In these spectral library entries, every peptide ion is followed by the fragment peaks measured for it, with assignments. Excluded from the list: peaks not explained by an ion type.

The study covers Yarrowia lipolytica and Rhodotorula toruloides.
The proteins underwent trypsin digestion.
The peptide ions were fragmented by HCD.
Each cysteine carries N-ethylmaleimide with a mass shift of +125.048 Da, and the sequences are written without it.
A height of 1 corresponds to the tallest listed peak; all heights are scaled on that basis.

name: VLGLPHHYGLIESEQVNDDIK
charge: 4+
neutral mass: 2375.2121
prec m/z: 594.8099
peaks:
604.2926 (1.000) "y5"
703.3613 (0.851) "y6"
185.1637 (0.608) "a2"
665.3678 (0.571) "b12++"
544.3058 (0.453) "b10++"
831.4190 (0.449) "y7"
699.8777 (0.419) "b13-H2O++"
814.3944 (0.345) "y7-NH3"
837.4342 (0.332) "b15++"
270.1800 (0.324) "b3"
260.1957 (0.323) "y2"
1087.5992 (0.261) "b10"
600.8469 (0.261) "b11++"
213.1587 (0.257) "b2"
773.4056 (0.257) "b14++"
764.3998 (0.253) "b14-H2O++"
708.8848 (0.238) "b13++"
355.2696 (0.175) "a4"
705.3481 (0.168) "PHHYGL internal"
147.1117 (0.167) "y1"
217.0809 (0.146) "ES internal"
1047.4884 (0.145) "y9"
490.2498 (0.142) "y4"
1200.6848 (0.116) "b11"
199.0702 (0.112) "ES-H2O internal"
383.2641 (0.108) "b4"
345.1025 (0.107) "NDD internal"
1176.5367 (0.095) "y10"
407.2068 (0.095) "y7-H2O++"
487.7629 (0.089) "b9++"
813.4082 (0.085) "y7-H2O"
974.5172 (0.080) "b9"
230.0761 (0.080) "ND internal"
$$$$
Confidence in the match: very strong, 99%

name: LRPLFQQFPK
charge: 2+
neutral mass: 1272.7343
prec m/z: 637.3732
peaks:
1030.5812 (1.000) "b8"
244.1641 (0.668) "y2"
1004.5520 (0.569) "y8"
883.5134 (0.327) "b7"
270.1908 (0.256) "b2"
253.1645 (0.254) "b2-NH3"
120.0795 (0.218) "imm. F"
391.2332 (0.207) "y3"
147.1115 (0.188) "y1"
515.7935 (0.159) "b8++"
755.4641 (0.145) "b6"
129.1013 (0.120) "y1-H2O"
627.3922 (0.098) "b5"
226.1535 (0.088) "y2-H2O"
$$$$
Confidence in the match: very strong, 99%

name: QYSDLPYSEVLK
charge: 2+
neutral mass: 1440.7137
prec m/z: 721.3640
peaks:
835.4552 (1.000) "y7"
712.3583 (0.879) "parent-H2O++"
1150.6005 (0.358) "y10"
477.1618 (0.221) "b4-NH3"
948.5391 (0.190) "y8"
264.1325 (0.187) "a2"
476.1759 (0.116) "b4-H2O"
1063.5630 (0.112) "y9"
418.2291 (0.107) "y7++"
275.1006 (0.107) "b2-NH3"
136.0738 (0.092) "imm. Y"
274.1174 (0.090) "b2-H2O"
147.1109 (0.090) "y1"
576.2618 (0.077) "PYSEV internal"
260.1952 (0.073) "y2"
575.3412 (0.066) "y5"
362.1322 (0.064) "b3-NH3"
1065.4469 (0.055) "b9-H2O"
589.2657 (0.053) "b5-H2O"
590.2442 (0.052) "b5-NH3"
738.4034 (0.049) "y6"
359.2616 (0.047) "y3"
292.1288 (0.044) "b2"
1164.5272 (0.040) "b10-H2O"
316.1491 (0.039) "SDL internal"
361.1499 (0.038) "b3-H2O"
1313.6644 (0.038) "y11"
1277.6010 (0.037) "b11-H2O"
130.0851 (0.034) "y1-NH3"
817.4407 (0.034) "y7-H2O"
203.0650 (0.032) "SD internal"
$$$$
Confidence in the match: very strong, 99%

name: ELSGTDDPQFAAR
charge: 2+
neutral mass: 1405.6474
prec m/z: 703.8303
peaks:
689.3728 (1.000) "y6"
1164.5245 (0.473) "y11"
215.1378 (0.405) "a2"
919.4252 (0.264) "y8"
1077.4957 (0.227) "y10"
804.3986 (0.174) "y7"
317.1921 (0.145) "y3"
464.2596 (0.101) "y4"
243.1327 (0.096) "b2"
1020.4803 (0.091) "y9"
573.7607 (0.086) "y11-H2O++"
175.1178 (0.080) "y1"
246.1557 (0.080) "y2"
1146.5203 (0.077) "y11-H2O"
345.1891 (0.072) "y6++"
312.1552 (0.065) "b3-H2O"
225.1215 (0.061) "b2-H2O"
530.2420 (0.058) "y10-H2O++"
592.3219 (0.047) "y5"
228.0971 (0.042) "SGT-H2O internal"
226.1174 (0.040) "PQ internal"
470.2226 (0.037) "b5-H2O"
246.1084 (0.029) "SGT internal"
501.7378 (0.029) "y9-H2O++"
373.1874 (0.025) "PQF internal"
$$$$
Confidence in the match: very strong, 99%